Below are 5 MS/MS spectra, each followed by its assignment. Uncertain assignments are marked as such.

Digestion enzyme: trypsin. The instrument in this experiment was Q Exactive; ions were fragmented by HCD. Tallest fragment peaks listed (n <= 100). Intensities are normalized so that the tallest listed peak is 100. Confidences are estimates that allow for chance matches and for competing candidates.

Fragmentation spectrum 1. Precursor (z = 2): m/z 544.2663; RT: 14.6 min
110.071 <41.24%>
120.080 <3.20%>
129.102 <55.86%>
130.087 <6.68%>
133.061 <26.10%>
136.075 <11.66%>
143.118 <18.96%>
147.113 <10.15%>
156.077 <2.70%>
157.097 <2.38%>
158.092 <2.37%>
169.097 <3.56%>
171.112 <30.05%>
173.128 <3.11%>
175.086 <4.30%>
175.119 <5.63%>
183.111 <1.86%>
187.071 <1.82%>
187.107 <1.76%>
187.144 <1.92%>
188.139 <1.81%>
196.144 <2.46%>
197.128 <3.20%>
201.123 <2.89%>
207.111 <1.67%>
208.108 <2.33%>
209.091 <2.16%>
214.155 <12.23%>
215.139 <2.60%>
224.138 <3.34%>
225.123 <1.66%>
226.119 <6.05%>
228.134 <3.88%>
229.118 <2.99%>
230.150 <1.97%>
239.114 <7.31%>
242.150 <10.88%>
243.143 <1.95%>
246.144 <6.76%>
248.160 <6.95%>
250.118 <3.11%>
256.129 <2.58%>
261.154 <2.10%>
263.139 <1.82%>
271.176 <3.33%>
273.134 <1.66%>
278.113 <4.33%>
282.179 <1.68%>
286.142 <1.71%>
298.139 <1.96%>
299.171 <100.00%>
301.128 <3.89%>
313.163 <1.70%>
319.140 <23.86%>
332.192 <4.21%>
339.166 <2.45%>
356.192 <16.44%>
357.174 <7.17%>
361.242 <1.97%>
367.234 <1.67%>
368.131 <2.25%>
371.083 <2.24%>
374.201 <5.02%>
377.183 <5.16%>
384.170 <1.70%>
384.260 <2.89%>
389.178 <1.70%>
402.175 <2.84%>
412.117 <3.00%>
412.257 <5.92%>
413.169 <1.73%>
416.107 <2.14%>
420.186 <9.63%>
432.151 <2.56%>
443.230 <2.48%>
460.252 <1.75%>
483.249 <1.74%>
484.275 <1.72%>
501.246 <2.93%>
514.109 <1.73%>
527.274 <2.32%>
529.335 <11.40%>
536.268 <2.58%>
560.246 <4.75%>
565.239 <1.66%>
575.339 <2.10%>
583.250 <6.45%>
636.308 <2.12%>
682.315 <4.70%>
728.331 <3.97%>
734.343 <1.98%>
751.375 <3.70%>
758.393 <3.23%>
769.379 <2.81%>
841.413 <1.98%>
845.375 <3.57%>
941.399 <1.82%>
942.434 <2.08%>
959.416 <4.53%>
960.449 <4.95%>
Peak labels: 319.140 [y2] | 420.186 [y3] | 583.250 [y4] | 682.315 [y5] | 845.375 [y6] | 959.416 [y7] | 243.143 [b2] | 769.379 [b6] | 301.128 [y2-H2O] | 402.175 [y3-H2O] | 565.239 [y4-H2O] | 941.399 [y7-H2O] | 226.119 [b2-NH3] | 389.178 [b3-NH3] | 751.375 [b6-H2O] | 110.071 [imm H] | 136.075 [imm Y]
Proposed peptides:
1. KNYVYTHY	95%
Intensity explained: 21%
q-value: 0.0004

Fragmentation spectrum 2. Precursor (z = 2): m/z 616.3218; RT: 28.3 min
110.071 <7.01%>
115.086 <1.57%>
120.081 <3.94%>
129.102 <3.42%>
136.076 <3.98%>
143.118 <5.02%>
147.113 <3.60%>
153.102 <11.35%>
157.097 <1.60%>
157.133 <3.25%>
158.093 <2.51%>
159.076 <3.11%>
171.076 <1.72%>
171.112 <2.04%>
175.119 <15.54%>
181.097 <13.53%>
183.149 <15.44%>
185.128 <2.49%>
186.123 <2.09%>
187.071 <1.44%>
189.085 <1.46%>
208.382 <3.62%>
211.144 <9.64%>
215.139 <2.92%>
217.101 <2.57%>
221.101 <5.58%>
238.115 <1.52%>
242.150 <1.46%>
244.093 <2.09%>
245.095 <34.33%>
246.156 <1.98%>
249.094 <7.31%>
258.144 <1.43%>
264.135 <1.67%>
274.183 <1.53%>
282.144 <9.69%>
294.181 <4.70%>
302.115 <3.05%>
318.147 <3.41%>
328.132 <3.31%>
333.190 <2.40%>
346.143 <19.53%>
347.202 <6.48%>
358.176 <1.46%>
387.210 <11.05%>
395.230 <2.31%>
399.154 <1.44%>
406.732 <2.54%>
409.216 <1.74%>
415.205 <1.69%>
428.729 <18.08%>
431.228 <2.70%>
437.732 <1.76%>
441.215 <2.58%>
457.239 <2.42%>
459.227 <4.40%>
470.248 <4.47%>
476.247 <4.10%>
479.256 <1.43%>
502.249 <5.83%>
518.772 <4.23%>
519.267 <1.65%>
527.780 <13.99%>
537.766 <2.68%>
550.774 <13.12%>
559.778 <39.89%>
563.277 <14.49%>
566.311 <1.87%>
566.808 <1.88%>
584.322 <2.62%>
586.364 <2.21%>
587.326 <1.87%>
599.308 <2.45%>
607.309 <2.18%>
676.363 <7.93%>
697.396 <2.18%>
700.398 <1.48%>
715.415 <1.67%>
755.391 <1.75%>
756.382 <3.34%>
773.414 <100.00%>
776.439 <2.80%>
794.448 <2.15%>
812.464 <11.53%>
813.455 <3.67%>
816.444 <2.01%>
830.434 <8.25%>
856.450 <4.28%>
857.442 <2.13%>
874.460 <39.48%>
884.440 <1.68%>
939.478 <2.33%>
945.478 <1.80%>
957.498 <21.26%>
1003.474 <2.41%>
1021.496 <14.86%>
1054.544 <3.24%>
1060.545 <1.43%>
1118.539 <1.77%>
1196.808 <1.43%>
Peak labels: 175.119 [y1] | 246.156 [y2] | 347.202 [y3] | 476.247 [y4] | 563.277 [y5] | 282.144 [y5++] | 676.363 [y6] | 773.414 [y7] | 387.210 [y7++] | 874.460 [y8] | 437.732 [y8++] | 1021.496 [y9] | 1118.539 [y10] | 559.778 [y10++] | 211.144 [b2] | 358.176 [b3] | 459.227 [b4] | 158.093 [y1-NH3] | 856.450 [y8-H2O] | 857.442 [y8-NH3] | 428.729 [y8-H2O++] | 957.498 [y9-CH4SO] | 1003.474 [y9-H2O] | 502.249 [y9-H2O++] | 1054.544 [y10-CH4SO] | 527.780 [y10-CH4SO++] | 550.774 [y10-H2O++] | 294.181 [b3-CH4SO] | 395.230 [b4-CH4SO] | 441.215 [b4-H2O] | 183.149 [a2] | 431.228 [a4] | 584.322 [p-CH4SO++] | 607.309 [p-H2O++] | 217.101 [internal PM[+15.9949]-CO] | 245.095 [internal PM[+15.9949]] | 328.132 [internal PM[+15.9949]T-H2O] | 346.143 [internal PM[+15.9949]T]
Proposed peptides:
1. LPM[+15.9949]TPLSETAR	99%
Intensity explained: 70%
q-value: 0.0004

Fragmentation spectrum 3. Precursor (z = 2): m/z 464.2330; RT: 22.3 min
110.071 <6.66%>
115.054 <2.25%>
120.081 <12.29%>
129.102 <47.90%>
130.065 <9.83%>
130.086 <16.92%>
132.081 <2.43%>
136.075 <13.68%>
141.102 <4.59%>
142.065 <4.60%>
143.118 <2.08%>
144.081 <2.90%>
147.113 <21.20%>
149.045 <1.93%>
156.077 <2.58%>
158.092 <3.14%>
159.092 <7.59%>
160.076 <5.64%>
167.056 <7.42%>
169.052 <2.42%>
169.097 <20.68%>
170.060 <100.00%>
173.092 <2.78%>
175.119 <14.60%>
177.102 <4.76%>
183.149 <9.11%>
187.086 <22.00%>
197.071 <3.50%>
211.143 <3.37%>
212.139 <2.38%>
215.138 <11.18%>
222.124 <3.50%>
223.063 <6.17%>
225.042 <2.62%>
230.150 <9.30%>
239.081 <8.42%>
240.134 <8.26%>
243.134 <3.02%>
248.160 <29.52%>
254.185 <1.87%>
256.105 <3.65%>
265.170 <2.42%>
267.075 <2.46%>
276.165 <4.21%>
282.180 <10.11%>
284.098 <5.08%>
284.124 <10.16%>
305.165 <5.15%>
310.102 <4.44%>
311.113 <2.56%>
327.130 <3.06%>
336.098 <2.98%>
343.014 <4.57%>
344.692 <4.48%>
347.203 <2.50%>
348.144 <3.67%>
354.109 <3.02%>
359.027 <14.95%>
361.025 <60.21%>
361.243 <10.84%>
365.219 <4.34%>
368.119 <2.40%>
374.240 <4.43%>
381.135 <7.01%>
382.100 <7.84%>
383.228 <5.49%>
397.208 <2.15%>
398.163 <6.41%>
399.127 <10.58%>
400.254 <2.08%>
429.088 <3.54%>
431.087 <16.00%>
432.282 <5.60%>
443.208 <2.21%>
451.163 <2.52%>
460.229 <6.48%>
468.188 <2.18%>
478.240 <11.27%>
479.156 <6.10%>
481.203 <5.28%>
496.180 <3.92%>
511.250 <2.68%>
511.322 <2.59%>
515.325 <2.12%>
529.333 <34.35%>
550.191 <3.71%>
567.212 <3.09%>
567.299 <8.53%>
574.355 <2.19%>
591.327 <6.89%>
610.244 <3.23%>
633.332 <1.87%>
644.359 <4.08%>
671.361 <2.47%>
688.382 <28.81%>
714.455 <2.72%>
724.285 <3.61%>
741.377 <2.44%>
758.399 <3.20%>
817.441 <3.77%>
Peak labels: 147.113 [y1] | 248.160 [y2] | 361.243 [y3] | 432.282 [y4] | 529.333 [y5] | 265.170 [y5++] | 644.359 [y6] | 741.377 [y7] | 284.098 [b2] | 399.127 [b3] | 496.180 [b4] | 567.212 [b5] | 129.102 [y1-H2O] | 130.086 [y1-NH3] | 230.150 [y2-H2O] | 511.322 [y5-H2O] | 267.075 [b2-NH3] | 382.100 [b3-NH3] | 479.156 [b4-NH3] | 550.191 [b5-NH3] | 256.105 [a2] | 468.188 [a4] | 282.180 [internal PAI] | 284.124 [internal DPA] | 310.102 [internal N[-17.0265]DP] | 383.228 [internal PAIT] | 397.208 [internal DPAI] | 159.092 [imm W]
Proposed peptides:
1. WN[-17.0265]DPAITK	75%

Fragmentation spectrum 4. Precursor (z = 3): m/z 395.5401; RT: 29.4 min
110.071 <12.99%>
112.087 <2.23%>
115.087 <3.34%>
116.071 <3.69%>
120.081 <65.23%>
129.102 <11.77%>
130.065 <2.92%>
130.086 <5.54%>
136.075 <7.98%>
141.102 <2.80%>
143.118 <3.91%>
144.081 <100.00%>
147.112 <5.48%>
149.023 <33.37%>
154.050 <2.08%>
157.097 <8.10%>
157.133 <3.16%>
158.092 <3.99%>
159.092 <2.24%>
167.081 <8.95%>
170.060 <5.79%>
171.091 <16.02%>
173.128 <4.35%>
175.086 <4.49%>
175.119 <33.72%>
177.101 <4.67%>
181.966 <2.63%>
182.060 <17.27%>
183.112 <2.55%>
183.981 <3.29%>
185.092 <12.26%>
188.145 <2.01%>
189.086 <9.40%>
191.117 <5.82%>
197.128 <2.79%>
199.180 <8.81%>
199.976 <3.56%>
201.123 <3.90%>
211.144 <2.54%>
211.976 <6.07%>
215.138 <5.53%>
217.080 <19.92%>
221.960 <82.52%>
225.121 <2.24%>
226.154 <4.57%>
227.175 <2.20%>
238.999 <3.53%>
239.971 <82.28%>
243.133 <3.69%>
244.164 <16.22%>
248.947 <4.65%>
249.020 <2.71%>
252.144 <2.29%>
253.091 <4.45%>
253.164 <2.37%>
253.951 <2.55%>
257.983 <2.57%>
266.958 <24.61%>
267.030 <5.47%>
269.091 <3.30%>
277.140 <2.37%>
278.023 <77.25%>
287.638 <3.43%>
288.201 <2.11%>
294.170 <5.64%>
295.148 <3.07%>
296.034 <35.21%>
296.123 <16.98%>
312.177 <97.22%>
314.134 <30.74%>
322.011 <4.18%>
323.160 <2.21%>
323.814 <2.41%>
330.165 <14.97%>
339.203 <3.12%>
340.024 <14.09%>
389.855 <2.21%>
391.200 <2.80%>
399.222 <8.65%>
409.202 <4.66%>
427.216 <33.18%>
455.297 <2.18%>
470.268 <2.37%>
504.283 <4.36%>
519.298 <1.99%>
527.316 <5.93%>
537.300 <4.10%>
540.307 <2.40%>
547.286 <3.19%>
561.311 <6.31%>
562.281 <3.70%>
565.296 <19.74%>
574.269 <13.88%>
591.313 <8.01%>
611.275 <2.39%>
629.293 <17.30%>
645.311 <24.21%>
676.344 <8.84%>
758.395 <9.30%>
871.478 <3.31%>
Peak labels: 175.119 [y1] | 312.177 [y2] | 574.269 [y4] | 287.638 [y4++] | 645.311 [y5] | 323.160 [y5++] | 871.478 [y7] | 185.092 [b2] | 314.134 [b3] | 427.216 [b4] | 540.307 [b5] | 758.395 [b7] | 158.092 [y1-NH3] | 295.148 [y2-NH3] | 167.081 [b2-H2O] | 296.123 [b3-H2O] | 409.202 [b4-H2O] | 157.097 [a2] | 399.222 [a4] | 330.165 [internal SEL] | 110.071 [imm H] | 112.087 [imm R-NH3] | 120.081 [imm F]
Proposed peptides:
1. PSELIAFDHR	99%
Intensity explained: 34%
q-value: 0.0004

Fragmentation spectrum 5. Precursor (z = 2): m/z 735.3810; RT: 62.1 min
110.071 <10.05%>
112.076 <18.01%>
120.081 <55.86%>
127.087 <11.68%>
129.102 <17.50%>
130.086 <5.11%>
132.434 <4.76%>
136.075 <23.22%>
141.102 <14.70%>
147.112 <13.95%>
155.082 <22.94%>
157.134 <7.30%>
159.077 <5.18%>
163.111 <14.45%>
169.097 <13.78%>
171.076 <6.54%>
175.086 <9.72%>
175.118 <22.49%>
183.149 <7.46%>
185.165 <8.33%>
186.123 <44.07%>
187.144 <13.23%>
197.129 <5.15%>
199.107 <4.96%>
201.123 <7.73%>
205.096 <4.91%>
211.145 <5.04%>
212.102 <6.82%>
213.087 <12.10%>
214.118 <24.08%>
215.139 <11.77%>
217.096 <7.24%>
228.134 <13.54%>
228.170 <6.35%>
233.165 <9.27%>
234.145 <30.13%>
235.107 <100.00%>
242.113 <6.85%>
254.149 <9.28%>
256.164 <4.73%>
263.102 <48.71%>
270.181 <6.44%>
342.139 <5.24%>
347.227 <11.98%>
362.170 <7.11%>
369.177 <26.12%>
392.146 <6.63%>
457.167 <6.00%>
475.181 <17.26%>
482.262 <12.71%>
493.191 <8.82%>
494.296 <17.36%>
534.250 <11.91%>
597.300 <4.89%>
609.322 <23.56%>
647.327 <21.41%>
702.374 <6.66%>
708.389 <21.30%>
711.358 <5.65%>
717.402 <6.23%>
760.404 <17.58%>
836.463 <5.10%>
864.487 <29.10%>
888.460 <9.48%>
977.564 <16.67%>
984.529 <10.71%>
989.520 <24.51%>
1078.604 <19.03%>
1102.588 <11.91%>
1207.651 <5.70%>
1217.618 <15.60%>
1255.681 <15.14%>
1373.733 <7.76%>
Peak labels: 147.112 [y1] | 234.145 [y2] | 347.227 [y3] | 494.296 [y4] | 609.322 [y5] | 708.389 [y6] | 864.487 [y7] | 977.564 [y8] | 1078.604 [y9] | 1207.651 [y10] | 263.102 [b2] | 392.146 [b3] | 493.191 [b4] | 129.102 [y1-H2O] | 130.086 [y1-NH3] | 475.181 [b4-H2O] | 235.107 [a2] | 362.170 [internal VDF] | 120.081 [imm F]
Proposed peptides:
1. DFETLK[+27.9949]VDFLSK	90%
Intensity explained: 42%
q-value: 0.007
Protein: Glutathione S-transferase class-mu 26 kDa isozyme (P08515)